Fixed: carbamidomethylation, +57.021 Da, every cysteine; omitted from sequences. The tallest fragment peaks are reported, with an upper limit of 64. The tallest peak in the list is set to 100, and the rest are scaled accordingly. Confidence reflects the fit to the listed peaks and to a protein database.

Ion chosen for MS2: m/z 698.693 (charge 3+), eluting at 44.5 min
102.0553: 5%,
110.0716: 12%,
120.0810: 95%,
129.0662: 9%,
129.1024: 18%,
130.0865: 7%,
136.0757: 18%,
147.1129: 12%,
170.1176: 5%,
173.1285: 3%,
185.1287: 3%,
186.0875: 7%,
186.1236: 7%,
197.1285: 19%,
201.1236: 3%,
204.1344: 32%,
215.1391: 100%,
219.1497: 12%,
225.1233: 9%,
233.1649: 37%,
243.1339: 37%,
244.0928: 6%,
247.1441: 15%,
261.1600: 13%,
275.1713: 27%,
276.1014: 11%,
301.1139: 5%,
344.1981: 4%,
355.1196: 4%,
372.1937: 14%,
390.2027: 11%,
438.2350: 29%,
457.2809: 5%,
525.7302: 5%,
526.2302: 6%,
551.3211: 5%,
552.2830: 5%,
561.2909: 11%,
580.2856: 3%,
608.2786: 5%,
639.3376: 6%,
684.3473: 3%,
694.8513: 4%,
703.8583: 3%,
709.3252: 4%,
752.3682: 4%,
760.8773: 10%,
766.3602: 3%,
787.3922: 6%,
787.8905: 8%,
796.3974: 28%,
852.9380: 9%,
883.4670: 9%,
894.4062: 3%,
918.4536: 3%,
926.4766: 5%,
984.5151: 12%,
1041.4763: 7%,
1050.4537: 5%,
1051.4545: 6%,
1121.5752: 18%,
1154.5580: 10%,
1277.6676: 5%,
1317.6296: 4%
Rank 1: EIFIANEGVHTGQFIYAGK
Est. probability: 0.99
Modified residues: none
Chemical formula: C97H144N24O28
Monoisotopic mass: 2093.0582 Da
Bond coverage: 14 of 18
Source protein: Large ribosomal subunit protein uL2B (RPL2B, P0CX46)
Position in protein: 74-92
Protein's organism: Saccharomyces cerevisiae
Measured neutral mass: 2093.057 Da
Order not fixed by the main ion series: E1-I2, G8-V9, G12-F14
Assigned peaks:
102.0553: 5% <a1>,
110.0716: 12% <immonium H>,
120.0810: 95% <immonium F>,
129.0662: 9% <internal AG>,
129.1024: 18% <y1-H2O>,
130.0865: 7% <y1-NH3>,
136.0757: 18% <immonium Y>,
147.1129: 12% <y1>,
170.1176: 5% <?>,
173.1285: 3% <?>,
185.1287: 3% <internal IA>,
186.0875: 7% <internal AN>,
186.1236: 7% <y2-H2O>,
197.1285: 19% <?>,
201.1236: 3% <?>,
204.1344: 32% <y2>,
215.1391: 100% <a2>,
219.1497: 12% <?>,
225.1233: 9% <b2-H2O>,
233.1649: 37% <internal IF-CO>,
243.1339: 37% <b2>,
244.0928: 6% <internal NE>,
247.1441: 15% <?>,
261.1600: 13% <internal IF>,
275.1713: 27% <y3>,
276.1014: 11% <?>,
301.1139: 5% <internal NEG>,
344.1981: 4% <?>,
355.1196: 4% <?>,
372.1937: 14% <b3-H2O>,
390.2027: 11% <b3>,
438.2350: 29% <y4>,
457.2809: 5% <?>,
525.7302: 5% <?>,
526.2302: 6% <?>,
551.3211: 5% <y5>,
552.2830: 5% <y10-H2O 2+>,
561.2909: 11% <y10 2+>,
580.2856: 3% <?>,
608.2786: 5% <?>,
639.3376: 6% <y12 2+>,
684.3473: 3% <?>,
694.8513: 4% <y13-H2O 2+>,
703.8583: 3% <y13 2+>,
709.3252: 4% <?>,
752.3682: 4% <y14-NH3 2+>,
760.8773: 10% <y14 2+>,
766.3602: 3% <?>,
787.3922: 6% <y15-H2O 2+>,
787.8905: 8% <y15-NH3 2+>,
796.3974: 28% <y15 2+>,
852.9380: 9% <y16 2+>,
883.4670: 9% <y8>,
894.4062: 3% <?>,
918.4536: 3% <?>,
926.4766: 5% <y17 2+>,
984.5151: 12% <y9>,
1041.4763: 7% <?>,
1050.4537: 5% <?>,
1051.4545: 6% <?>,
1121.5752: 18% <y10>,
1154.5580: 10% <?>,
1277.6676: 5% <y12>,
1317.6296: 4% <?>

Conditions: This one is from Saccharomyces cerevisiae. Experimental condition: material: affinity-purified protein complexes from cell lysate; medium: YPD rich medium; time: grown to OD600 1.0; extract: anti-FLAG or IgG bead affinity purification, on-bead trypsin digest. Protein cleavage by trypsin. The spectra come from Q Exactive HF, and fragmentation was by HCD.